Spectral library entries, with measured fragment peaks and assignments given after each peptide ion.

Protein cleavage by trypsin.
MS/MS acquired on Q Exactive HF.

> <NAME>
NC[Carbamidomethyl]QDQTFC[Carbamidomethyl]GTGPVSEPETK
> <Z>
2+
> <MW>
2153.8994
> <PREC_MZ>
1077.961
210.025 Th, 100
178.053 Th, 40
474.256 Th, 36 (y4)
690.327 Th, 18 (y6)
1230.583 Th, 17
1229.590 Th, 16
943.467 Th, 15 (y9)
615.809 Th, 14
1101.533 Th, 14 (y11)
1261.558 Th, 12 (y12)
248.161 Th, 8 (y2)
886.441 Th, 6 (y8)
212.020 Th, 6
625.343 Th, 6
1408.640 Th, 6 (y13)
252.036 Th, 6
275.081 Th, 5 (b2)
1044.500 Th, 5 (y10)
518.165 Th, 5 (b4)
830.860 Th, 5
1509.671 Th, 4 (y14)
1346.690 Th, 4
2115.052 Th, 4
476.701 Th, 4
720.878 Th, 3
906.289 Th, 3
//
Reliability: 99%

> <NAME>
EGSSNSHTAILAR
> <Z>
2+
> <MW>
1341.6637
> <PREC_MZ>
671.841
456.318 Th, 100
663.335 Th, 71 (p-H2O++ isotope)
662.832 Th, 66 (p-H2O++)
129.102 Th, 60
644.407 Th, 57 (y6)
175.118 Th, 50 (y1)
781.463 Th, 43 (y7)
110.071 Th, 36 (imm H)
147.113 Th, 34
537.294 Th, 33
654.328 Th, 33
246.181 Th, 32
868.498 Th, 30 (y8)
543.360 Th, 27 (y5)
445.247 Th, 23
246.155 Th, 22 (y2)
212.221 Th, 15
244.165 Th, 14
653.826 Th, 13
359.240 Th, 12 (y3)
607.321 Th, 12 (y12++)
663.823 Th, 11
526.285 Th, 11 (y10-H2O++)
598.306 Th, 11 (y12-H2O++)
160.043 Th, 10
425.746 Th, 9 (y8-H2O++)
472.324 Th, 9 (y4)
427.216 Th, 9
362.028 Th, 9
252.036 Th, 9
210.025 Th, 9
94.281 Th, 8
211.144 Th, 8
397.069 Th, 7
832.441 Th, 7
158.092 Th, 7 (y1-NH3)
303.097 Th, 7
782.481 Th, 7
1069.579 Th, 7 (y10)
102.055 Th, 6 (a1)
636.793 Th, 6
390.213 Th, 6
406.927 Th, 6
483.263 Th, 6 (y9-NH3++)
187.880 Th, 5
100.599 Th, 5
97.364 Th, 5
//
Reliability: 99%

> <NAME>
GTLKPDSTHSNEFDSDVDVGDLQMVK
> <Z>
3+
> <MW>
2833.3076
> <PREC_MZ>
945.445
210.025 Th, 100
790.411 Th, 91 (y7)
1004.506 Th, 82 (y9)
1218.042 Th, 67 (y22++)
889.479 Th, 66 (y8)
242.185 Th, 56 (internal LK)
1305.630 Th, 55 (y12)
618.363 Th, 54 (y5)
973.421 Th, 53 (b18++)
634.298 Th, 49 (b12++)
1103.575 Th, 48 (y10)
254.149 Th, 47 (b3-H2O)
1420.657 Th, 45 (y13)
866.373 Th, 43 (b16++)
1130.435 Th, 38
377.220 Th, 33 (y3)
765.346 Th, 33 (b14++)
868.340 Th, 31
1332.499 Th, 31
1567.720 Th, 26 (y14)
505.280 Th, 24 (y4)
1546.584 Th, 21
1015.409 Th, 21
1108.982 Th, 21 (b21++)
246.181 Th, 21 (y2)
538.226 Th, 20 (internal PDSTH)
915.903 Th, 20 (b17++)
800.408 Th, 18 (b8)
939.770 Th, 17 (p-NH3+++)
937.470 Th, 17 (b9)
625.271 Th, 17
569.776 Th, 16 (b11++)
1209.033 Th, 16 (y22-H2O++)
707.835 Th, 15 (b13++)
1333.482 Th, 15
321.193 Th, 15
1897.829 Th, 15 (y17)
964.416 Th, 15 (b18-H2O++)
226.154 Th, 14 (internal KP)
857.369 Th, 14 (b16-H2O++)
733.396 Th, 14 (y6)
1431.550 Th, 13
858.384 Th, 13
382.244 Th, 13 (b4-H2O)
512.756 Th, 13 (b10++)
974.410 Th, 13
1696.787 Th, 13
469.238 Th, 13 (b9++)
560.770 Th, 12 (b11-H2O++)
1112.459 Th, 11
242.150 Th, 11 (internal LQ)
1017.951 Th, 11 (y18++)
612.328 Th, 11 (b6)
1006.500 Th, 11 (b10-H2O)
1100.474 Th, 11 (b21-NH3++)
739.299 Th, 11
756.837 Th, 11 (b14-NH3++)
510.230 Th, 10
455.242 Th, 10
488.251 Th, 10 (y4-NH3)
1817.698 Th, 10
644.306 Th, 10
773.803 Th, 10
756.338 Th, 10 (b14-H2O++)
//
Reliability: 99%

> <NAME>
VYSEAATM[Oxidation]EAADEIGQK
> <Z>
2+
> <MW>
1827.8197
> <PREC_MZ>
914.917
210.025 Th, 100
136.075 Th, 87 (imm Y)
235.143 Th, 47 (a2)
458.296 Th, 36
1279.570 Th, 36 (y12)
129.102 Th, 34 (y1-H2O)
252.035 Th, 34
831.412 Th, 32 (y8)
147.112 Th, 29 (y1)
1091.493 Th, 28
1090.523 Th, 27
960.455 Th, 26 (y9)
1192.545 Th, 25
574.320 Th, 25 (y5)
760.377 Th, 24 (y7)
178.053 Th, 24
332.193 Th, 24 (y3)
263.138 Th, 23 (b2)
445.276 Th, 23 (y4)
211.394 Th, 21
288.116 Th, 18 (internal SEA)
362.133 Th, 14
217.081 Th, 14 (internal SE)
1566.671 Th, 14 (y15)
1350.607 Th, 14 (y13)
233.094 Th, 13
689.344 Th, 11 (y6)
1172.573 Th, 11
991.464 Th, 11
974.435 Th, 10
251.101 Th, 10 (internal YS)
863.414 Th, 10
618.319 Th, 9
175.118 Th, 8
897.417 Th, 8
378.148 Th, 8
961.446 Th, 8
205.101 Th, 8
248.159 Th, 8
130.086 Th, 8 (y1-NH3)
1347.641 Th, 7
1173.554 Th, 7
350.171 Th, 7 (b3)
986.882 Th, 7
160.079 Th, 7
551.261 Th, 6
440.283 Th, 6
183.112 Th, 6
228.135 Th, 6
905.387 Th, 6
243.106 Th, 6
129.065 Th, 6
156.706 Th, 6
383.751 Th, 6
152.915 Th, 5
//
Reliability: 99%